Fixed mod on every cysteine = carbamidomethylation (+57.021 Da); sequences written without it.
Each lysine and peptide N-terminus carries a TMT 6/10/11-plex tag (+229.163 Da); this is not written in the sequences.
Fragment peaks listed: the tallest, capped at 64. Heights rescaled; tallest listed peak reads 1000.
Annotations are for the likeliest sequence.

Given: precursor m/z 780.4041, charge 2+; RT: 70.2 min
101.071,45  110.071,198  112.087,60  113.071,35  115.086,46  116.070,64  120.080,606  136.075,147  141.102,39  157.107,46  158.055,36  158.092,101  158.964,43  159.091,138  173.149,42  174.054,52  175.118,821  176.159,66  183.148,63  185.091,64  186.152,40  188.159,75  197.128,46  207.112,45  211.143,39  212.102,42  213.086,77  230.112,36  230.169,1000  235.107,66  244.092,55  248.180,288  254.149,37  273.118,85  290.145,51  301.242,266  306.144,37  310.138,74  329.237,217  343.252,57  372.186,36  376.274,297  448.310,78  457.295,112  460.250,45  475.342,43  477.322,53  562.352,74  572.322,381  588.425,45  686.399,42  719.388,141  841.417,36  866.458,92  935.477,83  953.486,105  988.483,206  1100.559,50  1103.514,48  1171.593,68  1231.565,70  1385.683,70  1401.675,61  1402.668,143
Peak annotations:
175.118	y1 +R
290.145	y2 +D
460.250	y4 +AV
841.417	y7 +FSF
988.483	y8 +F
1103.514	y9 +D
1231.565	y10 +Q
329.237	b1 +V
457.295	b2 +Q
572.322	b3 +D
719.388	b4 +F
866.458	b5 +F
953.486	b6 +S
1100.559	b7 +F
1171.593	b8 +A
1385.683	b10 +VD
157.107	y1-H2O
158.092	y1-NH3
273.118	y2-NH3
372.186	y3-NH3
935.477	b6-H2O
301.242	a1
207.112	FS-CO internal
235.107	FS internal
244.092	QD internal
306.144	SFA internal
101.071	immonium Q
112.087	immonium R-NH3
120.080	immonium F
230.169	whole tag
Sequence: VQDFFSFAVDR (prob. 99%)
Mass error: -3.0 ppm | Matched intensity: 65% | Cleavages seen: 10 of 10 | Species: Mus musculus | Measured neutral mass: 1558.794 Da | Order taken from the database: none

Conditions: Sample origin: Mus musculus. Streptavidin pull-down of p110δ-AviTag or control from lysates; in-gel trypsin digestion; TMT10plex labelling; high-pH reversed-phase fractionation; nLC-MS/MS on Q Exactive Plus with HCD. Recorded for this sample: material: CD4+ T cell blasts; extract: streptavidin affinity purification; mixed: p110δ-AviTag vs control pull-down, unstimulated vs TCR-stimulated. The protein sample was treated with trypsin for digestion. The peptide ions were fragmented by HCD; the mass spectrometer was Q Exactive Plus.